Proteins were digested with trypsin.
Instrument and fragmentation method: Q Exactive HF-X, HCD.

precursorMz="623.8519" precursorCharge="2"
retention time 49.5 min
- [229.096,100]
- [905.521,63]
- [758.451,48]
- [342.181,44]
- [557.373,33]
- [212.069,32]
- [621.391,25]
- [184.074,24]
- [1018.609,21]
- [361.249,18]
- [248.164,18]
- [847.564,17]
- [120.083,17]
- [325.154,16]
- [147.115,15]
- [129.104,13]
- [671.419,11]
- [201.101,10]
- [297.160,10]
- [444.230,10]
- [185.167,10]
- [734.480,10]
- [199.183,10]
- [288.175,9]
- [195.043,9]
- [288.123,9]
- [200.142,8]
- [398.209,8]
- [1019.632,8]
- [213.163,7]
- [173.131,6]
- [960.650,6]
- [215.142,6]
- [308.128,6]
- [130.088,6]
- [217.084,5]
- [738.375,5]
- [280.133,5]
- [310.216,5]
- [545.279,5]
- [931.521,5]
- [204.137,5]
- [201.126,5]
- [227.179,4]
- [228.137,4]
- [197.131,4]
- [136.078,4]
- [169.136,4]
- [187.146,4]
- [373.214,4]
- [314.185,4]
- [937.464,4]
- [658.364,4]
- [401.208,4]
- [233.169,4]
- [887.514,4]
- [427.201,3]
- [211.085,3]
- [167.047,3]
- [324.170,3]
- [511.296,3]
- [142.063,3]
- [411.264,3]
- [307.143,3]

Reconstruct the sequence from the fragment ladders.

Precursor (2+) at m/z 623.8519: neutral mass 1245.689 Da.

y-ion ladder, read starting at the C-terminus, from H2O plus a proton (19.018):
y1 147.115: +128.097 = K
y2 248.164: +101.049 = T
y3 361.249: +113.085 = L/I
y5 557.373: +196.124 = a mass that would fit P + V
y6 671.419: +114.046 = N
y7 758.451: +87.032 = S
y8 905.521: +147.070 = F
y9 1018.609: +113.088 = L/I
MH+ - last y ion: 228.09 = a mass that would fit M + P, or N + N

The b series is read from the N-terminus and starts from a proton (1.007):
b2 229.096: +228.089 = a mass that would fit M + P, or N + N
b3 342.181: +113.085 = L/I

Result: [228.089 Da]LFSN[196.124 Da]LTK, incomplete where a mass is shown. Read L as L or I.

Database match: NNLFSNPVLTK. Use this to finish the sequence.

228.089 Da is NN, whose residues add up to 228.086.
196.124 Da is PV, whose residues add up to 196.121.
The peptide's calculated mass is 1245.672 Da.

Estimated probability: 99%
Assignments: 120.083 -> Imm-F; 129.104 -> y1-H2O+; 130.088 -> y1-NH3+; 147.115 -> y1+; 169.136 -> internal PV-CO; 185.167 -> internal VL-CO; 187.146 -> internal LT-CO; 197.131 -> internal PV; 200.142 -> internal NL-CO; 201.101 -> a2+; 211.085 -> b2-H2O+; 212.069 -> b2-NH3+; 213.163 -> internal VL; 215.142 -> internal LT; 228.137 -> internal NL; 229.096 -> b2+; 248.164 -> y2+; 310.216 -> internal PVL; 314.185 -> a3+; 324.170 -> b3-H2O+; 325.154 -> b3-NH3+; 342.181 -> b3+; 361.249 -> y3+; 398.209 -> internal SNPV; 411.264 -> internal PVLT; 557.373 -> y5+; 671.419 -> y6+; 758.451 -> y7+; 887.514 -> y8-H2O+; 905.521 -> y8+; 1018.609 -> y9+